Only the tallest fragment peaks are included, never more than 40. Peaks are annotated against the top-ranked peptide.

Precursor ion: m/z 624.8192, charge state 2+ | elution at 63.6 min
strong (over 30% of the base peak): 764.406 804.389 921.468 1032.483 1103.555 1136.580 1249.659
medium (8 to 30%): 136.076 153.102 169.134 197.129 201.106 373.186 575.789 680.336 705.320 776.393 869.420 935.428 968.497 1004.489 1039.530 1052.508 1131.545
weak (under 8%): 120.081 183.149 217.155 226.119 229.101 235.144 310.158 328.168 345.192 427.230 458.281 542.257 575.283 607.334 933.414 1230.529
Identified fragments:
- y2 +VV, 217.155
- y8, 921.468
- y9 +M, 1052.508
- y10++ +P, 575.283
- b2 +VP, 197.129
- b3 +M, 328.168
- b8, 869.420
- b9 +Y, 1032.483
- b10 +V, 1131.545
- b3-H2O, 310.158
- a2, 169.134
- a9, 1004.489
- a10, 1103.555
- internal-PSNK, 427.230
- internal-PSNKD, 542.257
- internal-PSNKDY, 705.320
- Imm-Y, 136.076
Ranked matches:
1. VPMPSNKDYVV - 99%
Theoretical neutral mass: 1247.6220 Da | Mass error: +1.5 ppm | Share of listed intensity explained: 48% | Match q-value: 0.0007 | Protein match: Protein IWS1 homolog (IWS1, Q96ST2) | Location: 754-764 | Protein's organism: Homo sapiens | Measured neutral mass: 1247.624 Da | Stretches of unproven order: P4-D8

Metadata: Species of origin: Homo sapiens. Experimental condition: material: primary tumor tissue (colon); clinical group: colorectal adenocarcinoma; extract: HLA class I peptides (W6/32 immunoprecipitation). No protease step here; the peptides were measured undigested. Recorded on Orbitrap Ascend.